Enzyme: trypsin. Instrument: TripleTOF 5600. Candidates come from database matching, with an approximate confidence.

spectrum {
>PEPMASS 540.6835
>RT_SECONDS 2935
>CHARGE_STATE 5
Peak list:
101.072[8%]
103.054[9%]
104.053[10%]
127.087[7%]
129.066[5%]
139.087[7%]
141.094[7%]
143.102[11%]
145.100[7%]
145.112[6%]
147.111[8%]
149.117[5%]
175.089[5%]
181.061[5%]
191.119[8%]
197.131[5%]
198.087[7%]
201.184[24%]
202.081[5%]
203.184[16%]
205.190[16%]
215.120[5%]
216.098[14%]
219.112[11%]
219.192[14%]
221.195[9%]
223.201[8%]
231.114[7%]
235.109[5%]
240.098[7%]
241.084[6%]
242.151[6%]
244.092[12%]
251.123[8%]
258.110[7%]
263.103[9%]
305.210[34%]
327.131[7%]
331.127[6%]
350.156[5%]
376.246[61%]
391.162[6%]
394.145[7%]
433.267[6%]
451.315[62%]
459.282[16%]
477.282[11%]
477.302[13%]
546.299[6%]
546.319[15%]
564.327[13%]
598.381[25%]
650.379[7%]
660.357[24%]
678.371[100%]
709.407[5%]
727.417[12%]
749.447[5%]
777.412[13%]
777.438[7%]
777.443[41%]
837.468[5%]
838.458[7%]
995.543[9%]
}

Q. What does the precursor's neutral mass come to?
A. M = (m/z − 1.00728) × 5 = 2698.381 Da.

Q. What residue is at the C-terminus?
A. K (lysine).

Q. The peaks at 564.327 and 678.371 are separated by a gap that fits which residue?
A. Gap 114.044: asparagine (N), residue mass 114.043.

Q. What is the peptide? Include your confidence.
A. [+304.2054]-ATSNVFAMFDQSQIQEFK[+304.2054] (0.99)

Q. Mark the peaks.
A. [(678.371, "b4"), (451.315, "y1"), (376.246, "b1"), (777.443, "b5"), (305.210, "intact tag"), (598.381, "y2"), (660.357, "b4-18"), (459.282, "b2-18"), (546.319, "b3-18"), (216.098, "QS internal"), (477.302, "b2"), (564.327, "b3"), (244.092, "DQ internal"), (727.417, "y3"), (219.112, "FA internal"), (104.053, "imm. M"), (263.103, "FD internal"), (995.543, "b7"), (191.119, "FA-28 internal"), (101.072, "imm. Q"), (198.087, "QS-18 internal"), (838.458, "y4-17"), (391.162, "FDQ internal"), (242.151, "QI internal"), (202.081, "SN internal"), (749.447, "a5"), (709.407, "y3-18"), (837.468, "y4-18")]

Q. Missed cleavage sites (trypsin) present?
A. No missed cleavages.

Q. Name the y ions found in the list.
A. y1, y2 and y3.